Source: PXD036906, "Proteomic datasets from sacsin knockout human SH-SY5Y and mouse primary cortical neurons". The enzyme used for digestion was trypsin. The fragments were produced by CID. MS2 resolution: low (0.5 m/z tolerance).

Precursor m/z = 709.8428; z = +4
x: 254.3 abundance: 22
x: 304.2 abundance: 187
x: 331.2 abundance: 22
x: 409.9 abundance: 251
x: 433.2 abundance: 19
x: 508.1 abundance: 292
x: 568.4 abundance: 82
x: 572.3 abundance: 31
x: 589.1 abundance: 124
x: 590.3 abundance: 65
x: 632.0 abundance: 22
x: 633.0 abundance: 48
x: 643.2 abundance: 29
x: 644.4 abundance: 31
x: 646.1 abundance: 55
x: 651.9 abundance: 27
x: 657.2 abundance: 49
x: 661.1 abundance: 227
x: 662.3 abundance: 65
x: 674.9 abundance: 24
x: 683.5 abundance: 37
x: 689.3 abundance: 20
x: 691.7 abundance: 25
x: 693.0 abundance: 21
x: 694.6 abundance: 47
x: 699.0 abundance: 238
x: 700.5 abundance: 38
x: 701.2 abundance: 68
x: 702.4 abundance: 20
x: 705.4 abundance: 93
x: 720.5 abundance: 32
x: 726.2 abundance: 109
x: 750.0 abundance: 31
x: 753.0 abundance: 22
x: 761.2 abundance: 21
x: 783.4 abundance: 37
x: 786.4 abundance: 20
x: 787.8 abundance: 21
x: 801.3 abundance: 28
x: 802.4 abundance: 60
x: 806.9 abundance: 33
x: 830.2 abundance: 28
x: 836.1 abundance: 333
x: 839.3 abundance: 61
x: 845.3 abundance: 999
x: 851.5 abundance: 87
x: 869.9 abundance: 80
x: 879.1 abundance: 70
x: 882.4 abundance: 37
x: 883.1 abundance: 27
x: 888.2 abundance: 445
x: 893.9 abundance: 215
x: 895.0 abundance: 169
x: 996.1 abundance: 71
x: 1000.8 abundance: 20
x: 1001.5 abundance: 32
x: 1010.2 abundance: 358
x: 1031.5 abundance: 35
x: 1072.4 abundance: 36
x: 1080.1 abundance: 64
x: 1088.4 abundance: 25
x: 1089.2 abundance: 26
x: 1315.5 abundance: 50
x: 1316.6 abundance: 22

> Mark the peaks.
304.2  y2 +ER
433.2  y3 +E
409.9  y7++
568.4  y10++ +STE
761.2  y13++ +RTE
508.1  y13+++
883.1  y15++ +QD
1088.4  y20++
726.2  y20+++
836.1  y24+++
331.2  b1 +[TMT6plex]-T
661.1  b5
1072.4  b10
1315.5  b12 +QD
851.5  b15++ +RTE
1010.2  b18++ +STE
845.3  b23+++
888.2  b24+++ +E
589.1  y4 or y15+++
705.4  p-H2O++++
1316.6  b12 isotope

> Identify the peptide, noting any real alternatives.
[TMT6plex]-TSATAPAGGEQDRTESTETGAREER - confident

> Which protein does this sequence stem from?
Voltage-dependent N-type calcium channel subunit alpha-1B (Cacna1b, O55017), residues 860 to 884.